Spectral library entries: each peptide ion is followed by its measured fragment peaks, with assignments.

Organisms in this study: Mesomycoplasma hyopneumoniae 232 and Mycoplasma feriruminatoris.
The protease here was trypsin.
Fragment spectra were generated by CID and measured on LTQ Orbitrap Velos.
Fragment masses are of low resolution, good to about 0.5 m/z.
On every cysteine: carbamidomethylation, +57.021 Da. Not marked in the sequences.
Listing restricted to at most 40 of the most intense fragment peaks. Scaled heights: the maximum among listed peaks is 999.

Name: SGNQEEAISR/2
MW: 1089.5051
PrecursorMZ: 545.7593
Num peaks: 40
262.09 650 y2
370.09 131 b4-NH3
375.20 356 y3
387.13 184 b4
407.72 132
446.23 607 y4
447.34 137 y4 iso1
456.40 435
459.35 98
464.41 91
465.33 161
473.80 503 y8(2+)
481.23 103
482.17 165
483.30 111
491.33 367
496.91 98
498.18 121 b5-H2O
499.19 249 b5-NH3
515.62 146
516.25 213 b5
519.24 113
575.29 999 y5
576.26 216 y5 iso1
583.03 101
627.28 92 b6-H2O
628.18 90
640.01 120
645.22 91 b6
674.98 220
699.23 103 b7-NH3
704.34 996 y6
705.32 239 y6 iso1
716.31 115 b7
732.97 256
768.52 125
812.30 206 b8-NH3
829.33 258 b8
832.37 335 y7
833.39 94 y7 iso1
Certainty: 99%

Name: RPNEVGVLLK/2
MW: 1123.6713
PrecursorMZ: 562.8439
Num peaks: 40
260.19 190 y2
373.38 146 y3
376.62 136
429.22 110
433.36 161 b8(2+)
447.04 108
477.95 282
482.50 143
489.40 74
490.48 125
491.43 97
497.31 152 b4
498.46 86
504.60 70
505.49 134
509.47 114
514.38 100
517.91 127
533.19 137
534.03 122
596.45 71 b5
628.45 91 y6
653.38 193 b6
659.53 204
662.00 74
663.38 77
724.51 122
736.77 166
737.58 130
752.46 849 b7
753.55 281 b7 iso1
837.56 162 a8
848.60 107
865.51 999 b8
866.53 476 b8 iso1
950.67 151
968.77 70 y9
978.61 720 b9
979.68 406 b9 iso1
996.71 71
Certainty: 99%

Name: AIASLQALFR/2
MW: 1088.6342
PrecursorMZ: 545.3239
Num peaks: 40
157.04 56
175.04 44 y1
185.05 188 b2
254.10 44
256.10 92 b3
322.14 488 y2
325.17 82 b4-H2O
343.12 102 b4
367.18 94
374.26 67 y6(2+)
410.29 42
428.27 69 a5
435.27 242 y3
438.24 199 b5-H2O
444.35 158 y8-H2O(2+)
453.32 310 y8(2+)
456.34 158 b5
500.46 43
506.24 486 y4
507.32 54 y4 iso1
509.09 43
509.94 78 y9(2+)
514.61 51
566.32 75 b6-H2O
584.27 140 b6
634.37 896 y5
635.38 127 y5 iso1
637.38 49 b7-H2O
655.37 115 b7
747.46 270 y6
750.42 88 b8-H2O
768.48 239 b8
769.48 55 b8 iso1
834.48 480 y7
835.54 69 y7 iso1
887.54 124 y8-H2O or a9
888.53 53
905.54 999 y8
906.49 173 y8 iso1
915.47 64 b9
Certainty: 99%

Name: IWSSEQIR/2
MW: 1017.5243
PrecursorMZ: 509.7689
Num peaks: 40
175.07 16 y1
187.06 40
272.15 115 a2
273.22 15
286.07 21
288.24 14
300.10 268 b2
301.14 33
342.21 38
351.11 88 y6-H2O(2+)
387.11 26 b3
416.24 39 y3
421.58 17
435.45 22
436.33 38
442.38 46
444.37 54
452.42 15
453.31 90 y7(2+)
462.24 30
482.29 19
545.28 39 y4
546.33 15 y4 iso1
556.31 35
557.24 14
558.61 20
619.33 22
632.30 87 y5
633.36 16 y5 iso1
643.11 14
683.33 30
684.30 18
701.35 90 y6-H2O
702.41 22
719.34 999 y6
720.33 194 y6 iso1
844.43 14 b7
871.53 39
905.42 45 y7
906.45 13 y7 iso1
Certainty: 99%

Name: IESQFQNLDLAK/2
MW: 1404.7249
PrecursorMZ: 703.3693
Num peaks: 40
215.15 77 a2
216.03 77
243.09 167 b2
331.21 129 y3
345.14 70
440.27 63 b4-H2O
446.22 318 y4
474.16 63
538.77 59 y9(2+)
555.94 68
559.32 170 y5
560.34 65 y5 iso1
564.68 60
573.53 278 y10-H2O(2+)
576.22 74
582.49 443 y10(2+)
605.35 96 b5
646.94 115 y11(2+)
671.50 96
673.37 402 y6
674.41 156 y6 iso1
676.63 50
783.45 63 y7-H2O
784.37 210 y7-NH3
785.36 77 y7-NH3 iso1
801.43 546 y7
802.41 190 y7 iso1
830.33 64 b7-NH3
948.48 999 y8
949.49 360 y8 iso1
960.47 68 b8
993.52 67
1075.52 79 b9
1076.48 140 y9
1077.63 82 y9 iso1
1146.52 95 y10-NH3
1163.60 810 y10
1164.59 430 y10 iso1
1259.51 106 b11
1260.50 56 b11 iso1
Certainty: 99%